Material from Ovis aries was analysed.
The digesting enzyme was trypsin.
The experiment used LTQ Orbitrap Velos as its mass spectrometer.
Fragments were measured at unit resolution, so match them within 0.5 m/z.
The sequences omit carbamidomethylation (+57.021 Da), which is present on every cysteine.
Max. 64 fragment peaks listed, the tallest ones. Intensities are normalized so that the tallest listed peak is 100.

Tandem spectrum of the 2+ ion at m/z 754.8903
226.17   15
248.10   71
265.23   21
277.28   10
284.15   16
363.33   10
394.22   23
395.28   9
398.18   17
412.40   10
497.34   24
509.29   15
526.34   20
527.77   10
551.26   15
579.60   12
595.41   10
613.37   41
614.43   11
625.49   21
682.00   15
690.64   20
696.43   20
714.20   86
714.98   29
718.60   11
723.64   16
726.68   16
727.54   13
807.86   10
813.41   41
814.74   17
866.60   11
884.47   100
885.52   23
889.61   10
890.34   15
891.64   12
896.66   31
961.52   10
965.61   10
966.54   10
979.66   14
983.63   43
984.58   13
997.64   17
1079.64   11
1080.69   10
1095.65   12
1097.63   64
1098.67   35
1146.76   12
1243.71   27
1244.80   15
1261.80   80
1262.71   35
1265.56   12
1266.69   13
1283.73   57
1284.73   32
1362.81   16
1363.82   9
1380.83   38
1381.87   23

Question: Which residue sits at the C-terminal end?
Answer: K, lysine.

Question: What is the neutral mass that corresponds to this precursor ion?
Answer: A neutral mass of 1507.766 Da follows from (m/z − 1.00728) × 2.

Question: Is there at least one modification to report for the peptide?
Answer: No reportable modification.

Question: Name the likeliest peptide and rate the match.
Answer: KPWNVASLSYDTK [99%]

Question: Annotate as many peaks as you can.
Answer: [(248.10, "y2 +TK"), (363.33, "y3 +D"), (613.37, "y5 +SY"), (813.41, "y7 +SL"), (884.47, "y8 +A"), (983.63, "y9 +V"), (1097.63, "y10 +N"), (1283.73, "y11 +W"), (1380.83, "y12 +P"), (226.17, "b2 +KP"), (412.40, "b3 +W"), (625.49, "b5 +NV"), (696.43, "b6 +A"), (896.66, "b8 +SL"), (1146.76, "b10 +SY"), (1261.80, "b11 +D"), (1362.81, "b12 +T"), (595.41, "y5-H2O"), (1079.64, "y10-H2O"), (1266.69, "y11-NH3"), (394.22, "b3-H2O"), (1243.71, "b11-H2O"), (509.29, "b4-NH3 or y4-NH3"), (526.34, "y4 or b4"), (682.00, "b12²⁺ or y12-H2O²⁺"), (965.61, "b9-H2O or y9-H2O"), (614.43, "y5 iso1"), (885.52, "y8 iso1"), (984.58, "y9 iso1"), (1098.67, "y10 iso1"), (1244.80, "b11-H2O iso1"), (1262.71, "b11 iso1"), (1284.73, "y11 iso1"), (1363.82, "b12 iso1"), (1381.87, "y12 iso1")]

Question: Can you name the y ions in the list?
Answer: y2, y3, y5, y7, y8, y9, y10, y11 and y12.

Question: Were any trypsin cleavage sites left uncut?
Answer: No missed cleavages.